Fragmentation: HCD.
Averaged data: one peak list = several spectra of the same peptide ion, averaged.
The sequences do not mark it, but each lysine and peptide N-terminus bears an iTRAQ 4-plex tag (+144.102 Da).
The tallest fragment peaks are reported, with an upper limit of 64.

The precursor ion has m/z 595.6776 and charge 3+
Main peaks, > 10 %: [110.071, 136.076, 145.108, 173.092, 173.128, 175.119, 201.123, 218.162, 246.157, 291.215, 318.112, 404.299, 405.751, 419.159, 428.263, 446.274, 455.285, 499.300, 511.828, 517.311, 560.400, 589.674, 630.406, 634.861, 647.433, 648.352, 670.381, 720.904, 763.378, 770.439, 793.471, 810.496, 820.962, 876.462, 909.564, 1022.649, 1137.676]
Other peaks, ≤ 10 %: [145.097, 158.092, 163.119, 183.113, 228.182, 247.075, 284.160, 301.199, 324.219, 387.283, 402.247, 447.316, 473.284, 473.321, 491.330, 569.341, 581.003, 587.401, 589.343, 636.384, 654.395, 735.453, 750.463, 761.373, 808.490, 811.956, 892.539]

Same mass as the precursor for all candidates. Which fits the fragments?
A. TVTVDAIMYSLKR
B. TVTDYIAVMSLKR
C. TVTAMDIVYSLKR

The answer is TVTAMDIVYSLKR, option C.

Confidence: secure, 99%
Fragment annotation: b6 at 763.378; y5 at 810.496; y7²⁺ at 511.828; y4 at 647.433; y6 at 909.564; b4 at 517.311; int VT-CO at 173.128; imm Y at 136.076; y1 at 175.119; y11²⁺ at 720.904; y5²⁺ at 405.751; int VT at 201.123; b3-H2O at 428.263; b4-H2O at 499.300; tag ion at 145.108; y6²⁺ at 455.285; b1 at 246.157; a1 at 218.162; y5-NH3 at 793.471; b7 at 876.462; b3 at 446.274; y10²⁺ at 670.381; y8 at 1137.676; y9²⁺ at 634.861; b5 at 648.352; int TAMD at 419.159; y7 at 1022.649; p-H2O³⁺ at 589.674; y12²⁺ at 770.439; y3 at 560.400; int TA at 173.092; y4-NH3 at 630.406; int AMD at 318.112; int MD at 247.075; int VT-H2O at 183.113; y2 at 447.316; y8²⁺ at 569.341; int TA-CO at 145.097; int YSLK at 636.384; y6-NH3 at 892.539; y4²⁺ at 324.219; y1-NH3 at 158.092; int SLK at 473.321